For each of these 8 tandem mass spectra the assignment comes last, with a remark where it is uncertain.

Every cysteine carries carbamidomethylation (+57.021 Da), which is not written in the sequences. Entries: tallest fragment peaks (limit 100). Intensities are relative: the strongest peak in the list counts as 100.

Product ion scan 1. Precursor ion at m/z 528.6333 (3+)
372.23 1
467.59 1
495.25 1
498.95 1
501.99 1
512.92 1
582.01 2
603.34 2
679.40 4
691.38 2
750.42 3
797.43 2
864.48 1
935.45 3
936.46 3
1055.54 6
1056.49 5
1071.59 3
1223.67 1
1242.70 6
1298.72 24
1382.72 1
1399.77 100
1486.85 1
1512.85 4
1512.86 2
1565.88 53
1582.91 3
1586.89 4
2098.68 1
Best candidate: ALTGGIAHLFK[+86.0368]QNK
How sure: very weak, 35%
Labelled peaks:
  691.38 y12-H2O 2+
  750.42 y5
  1071.59 y8
  1298.72 y11
  1399.77 y12
  1512.85 y13

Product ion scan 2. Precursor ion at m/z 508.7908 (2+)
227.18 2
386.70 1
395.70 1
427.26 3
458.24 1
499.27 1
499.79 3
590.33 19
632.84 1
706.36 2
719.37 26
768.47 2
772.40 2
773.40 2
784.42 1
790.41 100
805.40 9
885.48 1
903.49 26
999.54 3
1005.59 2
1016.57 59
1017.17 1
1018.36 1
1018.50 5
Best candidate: ILAESK[+86.0368]NR
How sure: strong, 85%
Precursor mass error: +0.8 ppm; Organism: Mus musculus
Labelled peaks:
  227.18 b2
  386.70 y6-H2O 2+
  395.70 y6 2+
  427.26 b4
  499.79 precursor-H2O 2+
  590.33 y4
  719.37 y5
  772.40 y6-H2O
  790.41 y6
  885.48 y7-H2O
  903.49 y7
  1016.57 precursor

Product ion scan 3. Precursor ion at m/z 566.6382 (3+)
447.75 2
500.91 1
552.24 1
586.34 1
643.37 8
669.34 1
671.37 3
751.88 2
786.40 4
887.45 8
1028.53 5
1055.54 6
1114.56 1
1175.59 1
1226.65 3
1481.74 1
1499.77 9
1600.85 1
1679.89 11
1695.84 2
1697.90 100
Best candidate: VVHHLGPATDFYK[+86.0368]K
How sure: strong, 85%
Precursor mass error: -0.5 ppm; Organism: Mus musculus
Labelled peaks:
  447.75 b9-H2O 2+
  586.34 b5
  643.37 b6
  669.34 b12 2+
  671.37 y4
  786.40 y5
  887.45 y6
  1055.54 y8
  1481.74 y12-H2O
  1499.77 y12
  1697.90 precursor

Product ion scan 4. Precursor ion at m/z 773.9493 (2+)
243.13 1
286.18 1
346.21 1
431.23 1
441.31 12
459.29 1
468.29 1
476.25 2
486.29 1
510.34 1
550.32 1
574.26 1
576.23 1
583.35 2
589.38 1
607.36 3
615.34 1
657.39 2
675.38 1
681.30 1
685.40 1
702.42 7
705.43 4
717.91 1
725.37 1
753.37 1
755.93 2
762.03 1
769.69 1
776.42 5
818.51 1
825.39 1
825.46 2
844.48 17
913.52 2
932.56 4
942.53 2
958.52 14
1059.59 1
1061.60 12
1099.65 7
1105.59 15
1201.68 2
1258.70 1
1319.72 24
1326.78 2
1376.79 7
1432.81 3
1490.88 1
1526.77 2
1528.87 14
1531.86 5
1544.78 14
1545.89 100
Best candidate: GLTK[+86.0368]ENLVFLAQK
How sure: weak, 40%
Labelled peaks:
  346.21 y3
  459.29 y4
  468.29 b4-H2O
  486.29 b4
  615.34 b5
  705.43 y6
  818.51 y7
  932.56 y8
  1061.60 y9
  1201.68 b10
  1258.70 y10-NH3
  1376.79 y11

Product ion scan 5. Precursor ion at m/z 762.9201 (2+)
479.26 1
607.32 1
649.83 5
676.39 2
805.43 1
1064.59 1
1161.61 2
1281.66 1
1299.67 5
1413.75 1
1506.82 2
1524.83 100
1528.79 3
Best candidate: LLHDQIEK[+86.0368]LSDK
How sure: very weak, 35%
Labelled peaks:
  479.26 b4
  607.32 b5
  649.83 y10 2+
  676.39 y5
  805.43 y6
  1161.61 y9
  1281.66 y10-NH3
  1524.83 precursor

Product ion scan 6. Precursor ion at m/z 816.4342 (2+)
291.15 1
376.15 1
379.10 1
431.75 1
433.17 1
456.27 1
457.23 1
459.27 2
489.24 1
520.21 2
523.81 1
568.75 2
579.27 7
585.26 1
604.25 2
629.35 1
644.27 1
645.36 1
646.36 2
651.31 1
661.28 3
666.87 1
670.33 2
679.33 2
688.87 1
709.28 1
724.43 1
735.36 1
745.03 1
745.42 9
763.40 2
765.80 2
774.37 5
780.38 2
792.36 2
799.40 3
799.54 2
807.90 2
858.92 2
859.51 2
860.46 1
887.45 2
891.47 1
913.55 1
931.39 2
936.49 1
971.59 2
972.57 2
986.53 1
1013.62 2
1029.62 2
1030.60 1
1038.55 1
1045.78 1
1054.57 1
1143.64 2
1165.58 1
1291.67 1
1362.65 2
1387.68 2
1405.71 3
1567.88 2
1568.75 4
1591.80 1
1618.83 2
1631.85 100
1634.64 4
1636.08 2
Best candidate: LLDM[+15.9949]DGIIVEK[+86.0368]QR
How sure: weak, 40%
Labelled peaks:
  489.24 b4
  646.36 y4
  661.28 b6
  745.42 y5
  774.37 b7
  887.45 b8
  971.59 y7
  986.53 b9
  1143.64 y9
  1387.68 y11-H2O
  1405.71 y11

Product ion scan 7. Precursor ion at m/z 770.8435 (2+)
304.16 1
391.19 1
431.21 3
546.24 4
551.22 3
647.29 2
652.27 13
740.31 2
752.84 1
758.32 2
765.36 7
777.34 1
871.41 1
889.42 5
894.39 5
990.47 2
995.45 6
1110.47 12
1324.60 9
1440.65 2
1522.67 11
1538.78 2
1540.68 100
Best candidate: TDK[+86.0368]DTEITCSER
How sure: strong, 90%
Precursor mass error: +0.1 ppm; Organism: Mus musculus
Labelled peaks:
  304.16 y2
  391.19 y3
  431.21 b3
  546.24 b4
  551.22 y4
  647.29 b5
  652.27 y5
  758.32 b6-H2O
  765.36 y6
  871.41 b7-H2O
  889.42 b7
  894.39 y7
  990.47 b8
  995.45 y8
  1110.47 y9
  1324.60 y10
  1540.68 precursor

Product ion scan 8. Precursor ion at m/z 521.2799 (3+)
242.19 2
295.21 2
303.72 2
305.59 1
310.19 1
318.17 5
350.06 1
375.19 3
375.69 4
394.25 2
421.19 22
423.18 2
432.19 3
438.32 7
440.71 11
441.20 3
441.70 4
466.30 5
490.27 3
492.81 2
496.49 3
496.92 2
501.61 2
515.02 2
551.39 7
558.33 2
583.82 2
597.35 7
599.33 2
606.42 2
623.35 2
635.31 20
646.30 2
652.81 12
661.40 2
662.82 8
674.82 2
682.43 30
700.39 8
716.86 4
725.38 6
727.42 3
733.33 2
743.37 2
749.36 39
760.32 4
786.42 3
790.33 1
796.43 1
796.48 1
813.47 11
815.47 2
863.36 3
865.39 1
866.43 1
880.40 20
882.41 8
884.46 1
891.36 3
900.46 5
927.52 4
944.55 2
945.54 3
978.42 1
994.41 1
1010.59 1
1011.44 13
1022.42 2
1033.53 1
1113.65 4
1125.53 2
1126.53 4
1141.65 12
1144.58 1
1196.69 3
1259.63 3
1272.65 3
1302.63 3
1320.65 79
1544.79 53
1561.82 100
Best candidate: IKPVLMMNK[+86.0368]MDR
How sure: strong, 90%
Precursor mass error: -0.7 ppm; Organism: Mus musculus
Labelled peaks:
  242.19 b2
  318.17 y4 2+
  421.19 y3
  432.19 y6-NH3 2+
  438.32 b4
  440.71 y6 2+
  551.39 b5
  635.31 y4
  682.43 b6
  749.36 y5
  813.47 b7
  880.40 y6
  927.52 b8
  994.41 y7-NH3
  1011.44 y7
  1113.65 a9
  1141.65 b9
  1302.63 y10-H2O
  1320.65 y10
  1561.82 precursor

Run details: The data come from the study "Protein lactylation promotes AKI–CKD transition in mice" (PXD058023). The sample derives from Mus musculus. For digestion, trypsin was used. The data come from timsTOF Pro. Fragments with a clear isotope pattern were recalculated as singly charged ions.